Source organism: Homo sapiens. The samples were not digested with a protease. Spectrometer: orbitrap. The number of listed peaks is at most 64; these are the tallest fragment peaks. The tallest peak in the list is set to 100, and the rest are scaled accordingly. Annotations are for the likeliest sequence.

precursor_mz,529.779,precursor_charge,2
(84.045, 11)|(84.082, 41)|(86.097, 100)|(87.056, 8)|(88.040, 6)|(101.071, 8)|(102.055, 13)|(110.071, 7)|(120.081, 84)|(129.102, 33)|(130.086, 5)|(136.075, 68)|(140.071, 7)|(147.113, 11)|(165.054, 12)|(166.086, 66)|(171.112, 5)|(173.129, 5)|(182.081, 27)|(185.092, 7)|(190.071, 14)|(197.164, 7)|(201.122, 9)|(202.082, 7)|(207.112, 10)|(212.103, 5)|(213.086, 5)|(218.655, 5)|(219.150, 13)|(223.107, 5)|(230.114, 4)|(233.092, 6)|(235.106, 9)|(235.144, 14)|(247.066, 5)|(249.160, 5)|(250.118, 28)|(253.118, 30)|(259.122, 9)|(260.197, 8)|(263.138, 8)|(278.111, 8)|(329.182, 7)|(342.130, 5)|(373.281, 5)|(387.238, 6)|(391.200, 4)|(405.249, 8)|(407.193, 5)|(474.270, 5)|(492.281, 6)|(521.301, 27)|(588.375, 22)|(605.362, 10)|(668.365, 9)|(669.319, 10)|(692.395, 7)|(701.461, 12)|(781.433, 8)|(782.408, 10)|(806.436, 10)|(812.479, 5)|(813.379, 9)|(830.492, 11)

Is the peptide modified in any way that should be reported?
None.

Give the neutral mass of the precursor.
Using (m/z − 1.00728) × 2, the mass is 1057.543 Da.

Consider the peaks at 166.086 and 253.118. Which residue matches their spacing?
Delta = 87.032; match: serine (S) (residue mass 87.032).

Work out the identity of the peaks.
166.086 is y1; 253.118 is y2; 405.249 is b3; 492.281 is b4; 605.362 is b5; 692.395 is b6; 806.436 is b7; 235.106 is y2-H2O; 387.238 is b3-H2O; 474.270 is b4-H2O; 173.129 is LS-CO internal; 201.122 is LS internal; 202.082 is SN internal; 84.082 is immonium K-NH3; 86.097 is immonium L/I; 87.056 is immonium N; 120.081 is immonium F; 136.075 is immonium Y

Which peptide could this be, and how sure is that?
KYLSLSNSF - 99%

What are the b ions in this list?
b3, b4, b5, b6 and b7.

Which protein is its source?
Toll-like receptor 3 (TLR3, O15455), residues 382 to 390.

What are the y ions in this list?
y1 and y2.